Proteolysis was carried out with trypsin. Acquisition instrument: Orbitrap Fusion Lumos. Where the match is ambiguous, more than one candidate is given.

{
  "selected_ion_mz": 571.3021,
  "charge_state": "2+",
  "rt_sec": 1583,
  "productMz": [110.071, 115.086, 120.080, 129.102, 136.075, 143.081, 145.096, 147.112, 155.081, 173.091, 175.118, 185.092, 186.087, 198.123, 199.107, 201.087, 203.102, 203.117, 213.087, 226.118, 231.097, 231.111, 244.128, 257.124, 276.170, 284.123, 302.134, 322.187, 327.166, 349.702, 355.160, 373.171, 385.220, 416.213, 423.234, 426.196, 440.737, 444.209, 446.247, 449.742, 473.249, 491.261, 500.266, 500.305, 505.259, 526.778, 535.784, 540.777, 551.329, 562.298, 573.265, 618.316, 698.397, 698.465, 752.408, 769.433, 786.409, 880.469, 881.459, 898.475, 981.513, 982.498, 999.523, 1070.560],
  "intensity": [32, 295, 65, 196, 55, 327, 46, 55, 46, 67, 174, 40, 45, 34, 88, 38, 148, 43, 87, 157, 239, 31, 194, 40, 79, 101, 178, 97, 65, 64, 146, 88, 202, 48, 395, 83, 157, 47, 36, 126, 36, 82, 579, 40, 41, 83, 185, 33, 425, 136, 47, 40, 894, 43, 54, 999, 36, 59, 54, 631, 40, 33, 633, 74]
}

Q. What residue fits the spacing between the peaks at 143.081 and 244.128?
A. Subtraction gives 101.047, which matches the residue mass of threonine (T) (101.048).

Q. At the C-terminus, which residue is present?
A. Arginine (R)

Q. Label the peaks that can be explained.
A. 175.118 (y1) | 322.187 (y2) | 423.234 (y3) | 551.329 (y4) | 698.397 (y5) | 349.702 (y5(2+)) | 769.433 (y6) | 385.220 (y6(2+)) | 898.475 (y7) | 449.742 (y7(2+)) | 999.523 (y8) | 500.266 (y8(2+)) | 1070.560 (y9) | 535.784 (y9(2+)) | 143.081 (b2) | 244.128 (b3) | 373.171 (b4) | 444.209 (b5) | 752.408 (y6-17) | 880.469 (y7-18) | 440.737 (y7-18(2+)) | 981.513 (y8-18) | 982.498 (y8-17) | 491.261 (y8-18(2+)) | 526.778 (y9-18(2+)) | 226.118 (b3-18) | 355.160 (b4-18) | 426.196 (b5-18) | 573.265 (b6-18) | 115.086 (a2) | 416.213 (a5) | 562.298 (precursor-18(2+)) | 145.096 (AT-28 internal) | 155.081 (AT-18 internal) | 173.091 (AT internal) | 201.087 (EA internal) | 203.102 (TE-28 internal) | 213.087 (TE-18 internal) | 231.097 (TE internal) | 276.170 (FK internal) | 284.123 (ATE-18 internal) | 302.134 (ATE internal) | 120.080 (imm. F)

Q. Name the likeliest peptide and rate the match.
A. AATEAFKTFR (prob. 0.99)